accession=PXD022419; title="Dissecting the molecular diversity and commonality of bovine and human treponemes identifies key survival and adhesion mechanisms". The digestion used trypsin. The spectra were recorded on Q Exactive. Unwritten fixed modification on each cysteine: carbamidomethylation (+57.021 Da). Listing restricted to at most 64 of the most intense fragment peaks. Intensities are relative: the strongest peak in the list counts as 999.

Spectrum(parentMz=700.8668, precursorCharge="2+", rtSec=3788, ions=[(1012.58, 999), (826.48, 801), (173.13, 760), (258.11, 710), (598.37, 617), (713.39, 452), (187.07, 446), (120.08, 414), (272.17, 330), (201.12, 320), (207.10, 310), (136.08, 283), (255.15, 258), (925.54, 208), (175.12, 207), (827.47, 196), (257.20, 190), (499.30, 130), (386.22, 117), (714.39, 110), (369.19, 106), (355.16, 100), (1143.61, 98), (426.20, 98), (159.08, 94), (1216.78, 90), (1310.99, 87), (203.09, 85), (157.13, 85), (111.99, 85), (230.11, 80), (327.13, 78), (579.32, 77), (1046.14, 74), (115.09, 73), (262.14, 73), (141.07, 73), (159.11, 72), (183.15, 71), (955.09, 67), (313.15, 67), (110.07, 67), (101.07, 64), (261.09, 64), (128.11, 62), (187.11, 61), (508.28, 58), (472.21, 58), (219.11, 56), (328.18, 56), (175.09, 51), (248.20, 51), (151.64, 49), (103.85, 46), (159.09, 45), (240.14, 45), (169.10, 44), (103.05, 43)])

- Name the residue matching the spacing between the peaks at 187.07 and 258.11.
  Difference 71.04, in line with alanine (A) (residue mass 71.04).

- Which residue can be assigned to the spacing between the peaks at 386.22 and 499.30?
  The interval measures 113.08 and matches leucine or isoleucine (L/I), residue mass 113.08.

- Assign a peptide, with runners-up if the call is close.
  ADAMSVLDVLNPR
ID confidence: 99%

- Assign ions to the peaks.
  175.12 y1 | 272.17 y2 | 386.22 y3 | 499.30 y4 | 598.37 y5 | 713.39 y6 | 826.48 y7 | 925.54 y8 | 1012.58 y9 | 1143.61 y10 | 187.07 b2 | 258.11 b3 | 255.15 y2-NH3 | 369.19 y3-NH3 | 159.08 a2 | 230.11 a3 | 159.11 int(SV-CO) | 169.10 int(SV-H2O) | 175.09 int(AM-CO) | 187.11 int(SV) | 203.09 int(AM) | 328.18 int(VLD)

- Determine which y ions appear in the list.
  y1, y2, y3, y4, y5, y6, y7, y8, y9 and y10.

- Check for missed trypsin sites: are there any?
  No, none.

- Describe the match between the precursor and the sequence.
  With a calculated m/z of 700.8638, the error comes to +4.3 ppm.

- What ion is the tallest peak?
  The ion observed at m/z 1012.58 is y9. It represents the last 9 residues (SVLDVLNPR), charge 1+.